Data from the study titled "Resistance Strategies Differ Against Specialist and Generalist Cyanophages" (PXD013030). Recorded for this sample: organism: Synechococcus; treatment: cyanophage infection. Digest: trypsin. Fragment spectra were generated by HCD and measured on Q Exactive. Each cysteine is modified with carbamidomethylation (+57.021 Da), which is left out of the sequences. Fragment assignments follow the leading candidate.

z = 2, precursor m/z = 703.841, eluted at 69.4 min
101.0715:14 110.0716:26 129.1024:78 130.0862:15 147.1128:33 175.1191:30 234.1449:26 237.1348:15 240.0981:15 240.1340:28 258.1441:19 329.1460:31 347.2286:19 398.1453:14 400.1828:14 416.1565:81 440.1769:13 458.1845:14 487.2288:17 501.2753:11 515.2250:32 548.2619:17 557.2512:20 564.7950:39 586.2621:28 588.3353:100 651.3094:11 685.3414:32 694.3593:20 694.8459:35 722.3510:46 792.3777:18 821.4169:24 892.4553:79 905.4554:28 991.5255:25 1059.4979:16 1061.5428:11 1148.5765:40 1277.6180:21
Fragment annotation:
mz,ion
101.0715,imm(Q)
110.0716,imm(H)
129.1024,y1-H2O
130.0862,y1-NH3
147.1128,y1
237.1348,int(HV)
258.1441,y2-NH3
398.1453,b3-H2O
416.1565,b3
487.2288,a4
515.2250,b4
564.7950,y11^2
586.2621,b5
722.3510,y7
821.4169,y8
892.4553,y9
991.5255,y10
Assignment: YDHVAVGTGTMQK
Estimated confidence: firm, 99%
Modified residues: none
Elemental formula: C60H95N17O20S
Explained intensity: 51%
Bonds covered: 6 of 12
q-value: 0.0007
Observed mass: 1405.667 Da